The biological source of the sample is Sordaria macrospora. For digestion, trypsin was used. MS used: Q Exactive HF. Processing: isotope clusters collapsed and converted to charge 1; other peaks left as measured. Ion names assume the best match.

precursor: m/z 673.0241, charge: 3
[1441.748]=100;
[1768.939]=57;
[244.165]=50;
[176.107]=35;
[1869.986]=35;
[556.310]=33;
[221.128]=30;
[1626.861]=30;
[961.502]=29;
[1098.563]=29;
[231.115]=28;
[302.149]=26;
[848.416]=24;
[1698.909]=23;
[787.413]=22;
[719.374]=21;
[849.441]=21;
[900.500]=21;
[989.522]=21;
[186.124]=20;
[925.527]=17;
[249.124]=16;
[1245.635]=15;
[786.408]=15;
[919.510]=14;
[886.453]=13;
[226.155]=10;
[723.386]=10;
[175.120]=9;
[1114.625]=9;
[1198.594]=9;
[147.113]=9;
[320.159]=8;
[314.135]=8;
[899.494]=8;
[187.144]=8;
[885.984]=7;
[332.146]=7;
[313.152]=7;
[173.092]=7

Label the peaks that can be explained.
147.113,y1
244.165,y2
556.310,y6
719.374,y7
848.416,y8
961.502,y9
1098.563,y10
1245.635,y11
1441.748,y13
1626.861,y15
1768.939,y17
1869.986,y18
249.124,b2
320.159,b3
919.510,b9
226.155,y2-H2O
231.115,b2-H2O
302.149,b3-H2O
221.128,a2
173.092,int. TA
186.124,int. GK
313.152,int. PSGA
723.386,int. PVFHIE

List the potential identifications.
* FTAAGKPVFHIEYPSGAPK (0.99)

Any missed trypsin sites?
Missed sites: 0.

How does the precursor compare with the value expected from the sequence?
The computed m/z is 673.0229; the error is therefore +1.8 ppm.